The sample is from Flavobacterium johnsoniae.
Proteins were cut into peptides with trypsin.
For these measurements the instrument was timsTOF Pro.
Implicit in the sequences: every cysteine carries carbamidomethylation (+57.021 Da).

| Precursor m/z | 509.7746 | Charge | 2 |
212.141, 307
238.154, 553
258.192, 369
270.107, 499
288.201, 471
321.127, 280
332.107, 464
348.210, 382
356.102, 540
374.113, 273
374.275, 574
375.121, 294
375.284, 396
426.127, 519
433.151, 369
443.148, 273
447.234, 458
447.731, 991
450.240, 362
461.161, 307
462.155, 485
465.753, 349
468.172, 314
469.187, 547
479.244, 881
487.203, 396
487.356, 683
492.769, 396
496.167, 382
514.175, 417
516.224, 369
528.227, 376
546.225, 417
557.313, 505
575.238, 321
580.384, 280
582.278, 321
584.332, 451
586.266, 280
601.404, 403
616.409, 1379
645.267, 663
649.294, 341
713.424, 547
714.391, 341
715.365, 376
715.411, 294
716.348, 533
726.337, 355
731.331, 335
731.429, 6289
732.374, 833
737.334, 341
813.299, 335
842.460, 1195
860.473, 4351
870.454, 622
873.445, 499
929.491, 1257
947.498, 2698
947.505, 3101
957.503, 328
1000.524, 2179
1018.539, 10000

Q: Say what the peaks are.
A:
* 374.275 = y3 +VKK
* 487.356 = y4 +I
* 616.409 = y5 +E
* 731.429 = y6 +D
* 860.473 = y7 +E
* 947.505 = y8 +S
* 645.267 = b6
* 713.424 = y6-H2O
* 714.391 = y6-NH3
* 842.460 = y7-H2O
* 929.491 = y8-H2O
* 270.107 = b3-H2O
* 514.175 = b5-H2O
* 726.337 = b7-H2O
* 1018.539 = parent
* 332.107 = internal-SED
* 487.203 = internal-EDEI

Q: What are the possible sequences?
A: ASEDEIVKK
ID confidence: 99%

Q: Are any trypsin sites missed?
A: The number of missed sites is 1: after K8.

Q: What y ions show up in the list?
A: y3, y4, y5, y6, y7 and y8.

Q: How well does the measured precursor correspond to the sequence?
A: The calculated m/z comes out at 509.7744, for an error of +0.4 ppm.